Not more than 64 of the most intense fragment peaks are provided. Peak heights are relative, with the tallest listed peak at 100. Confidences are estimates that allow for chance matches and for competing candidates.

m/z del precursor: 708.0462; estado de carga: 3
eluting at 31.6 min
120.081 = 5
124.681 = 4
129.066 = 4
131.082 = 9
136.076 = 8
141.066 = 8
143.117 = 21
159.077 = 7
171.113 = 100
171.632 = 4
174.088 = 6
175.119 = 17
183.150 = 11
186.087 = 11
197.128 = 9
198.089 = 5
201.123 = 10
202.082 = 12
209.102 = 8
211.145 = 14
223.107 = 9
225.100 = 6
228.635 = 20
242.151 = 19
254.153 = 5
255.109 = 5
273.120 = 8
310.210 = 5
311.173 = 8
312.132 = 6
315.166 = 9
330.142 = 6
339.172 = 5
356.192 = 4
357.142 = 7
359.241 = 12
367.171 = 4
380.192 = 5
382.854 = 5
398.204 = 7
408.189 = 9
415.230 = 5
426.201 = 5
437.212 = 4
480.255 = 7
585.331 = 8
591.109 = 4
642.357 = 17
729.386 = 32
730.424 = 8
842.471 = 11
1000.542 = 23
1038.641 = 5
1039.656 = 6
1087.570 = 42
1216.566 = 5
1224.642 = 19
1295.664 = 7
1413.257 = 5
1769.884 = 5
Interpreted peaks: y1 +R at 175.119 | y3 +AL at 359.241 | y5 +PE at 585.331 | y6 +G at 642.357 | y7 +S at 729.386 | y8 +I at 842.471 | y10 +GT at 1000.542 | y11 +S at 1087.570 | y12 +H at 1224.642 | y13 +A at 1295.664 | b2 +LG at 171.113 | b3 +A at 242.151 | b4 +N at 356.192 | b4-NH3 at 339.172 | b5-NH3 at 426.201 | a2 at 143.117 | internal-GA at 129.066 | internal-SA-CO at 131.082 | internal-SA-H2O at 141.066 | internal-SA at 159.077 | internal-NS-CO at 174.088 | internal-AN at 186.087 | internal-SL at 201.123 | internal-NS at 202.082 | internal-AH at 209.102 | internal-HS at 225.100 | internal-ANS-H2O at 255.109 | internal-ANS at 273.120 | internal-NSL at 315.166 | internal-GANS at 330.142 | internal-SAAH at 367.171
Assignment: LGANSLLSAAHSGTISGPEALR
ID confidence: 50%
Alternatives: LGANSLLSAAHSGTISGPEAIR (confidence 50%)
Observed mass: 2121.117 Da

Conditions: Digestion protease: trypsin. The instrument was Q Exactive HF, and the fragmentation method was HCD.